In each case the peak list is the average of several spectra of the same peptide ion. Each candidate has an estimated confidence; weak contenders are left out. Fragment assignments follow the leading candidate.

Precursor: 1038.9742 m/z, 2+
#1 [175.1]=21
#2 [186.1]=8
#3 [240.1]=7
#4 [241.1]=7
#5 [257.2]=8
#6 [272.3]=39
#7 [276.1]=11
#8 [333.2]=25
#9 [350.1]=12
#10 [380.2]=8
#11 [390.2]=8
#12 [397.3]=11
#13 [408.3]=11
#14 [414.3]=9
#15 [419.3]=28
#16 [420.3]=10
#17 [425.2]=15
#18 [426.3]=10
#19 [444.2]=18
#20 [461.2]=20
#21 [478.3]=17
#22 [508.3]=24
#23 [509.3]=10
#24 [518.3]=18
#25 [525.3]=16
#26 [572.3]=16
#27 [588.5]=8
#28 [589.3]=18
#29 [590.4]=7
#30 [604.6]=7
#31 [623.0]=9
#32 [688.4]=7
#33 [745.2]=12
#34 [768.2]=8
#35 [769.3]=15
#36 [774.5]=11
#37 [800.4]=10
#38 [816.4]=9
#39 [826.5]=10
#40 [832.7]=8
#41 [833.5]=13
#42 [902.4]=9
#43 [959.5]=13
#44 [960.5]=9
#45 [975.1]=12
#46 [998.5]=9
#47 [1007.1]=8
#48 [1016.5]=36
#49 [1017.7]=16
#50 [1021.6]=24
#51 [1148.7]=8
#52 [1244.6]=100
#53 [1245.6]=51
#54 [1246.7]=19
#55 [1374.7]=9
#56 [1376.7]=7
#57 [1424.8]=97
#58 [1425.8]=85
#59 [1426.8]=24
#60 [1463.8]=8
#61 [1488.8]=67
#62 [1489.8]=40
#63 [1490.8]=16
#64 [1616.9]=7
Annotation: 175.1 y1 +R, 272.3 y2 +P, 419.3 y3 +F, 518.3 y4 +V, 774.5 y6 +QQ, 959.5 y8 +GQ, 1016.5 y9 +G, 1244.6 y11 +PM, 623.0 y11^2, 1488.8 y13 +PM[Oxidation], 745.2 y13^2, 1616.9 y14 +Q, 975.1 y17^2 +GM[Oxidation]Q, 186.1 b3 +AGG, 333.2 b4 +M[Oxidation], 461.2 b5 +Q, 589.3 b6 +Q, 833.5 b8 +PM[Oxidation], 998.5 y9-H2O, 1374.7 y12-NH3, 444.2 b5-NH3, 572.3 b6-NH3, 816.4 b8-NH3, 902.4 y7 or a9, 420.3 y3 isotope, 590.4 b6 isotope, 960.5 y8 isotope, 1017.7 y9 isotope, 1245.6 y11 isotope, 1489.8 y13 isotope
Proposed peptide: AGGM[Oxidation]QQPM[Oxidation]PMGGQQQVFPR (prob. 99%)
Molecular formula: C86H137N27O27S3
Calculated monoisotopic mass: 2075.9339 Da
Share of listed intensity explained: 54%
Backbone bonds with an ion: 13 of 18
Order not shown by the fragments: A1-G2, P7-M8, P9-M10, G12-Q13

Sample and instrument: This sample is of Zea mays origin. The fragments were produced by HCD. Low-resolution MS/MS; allow 0.5 m/z on fragment masses.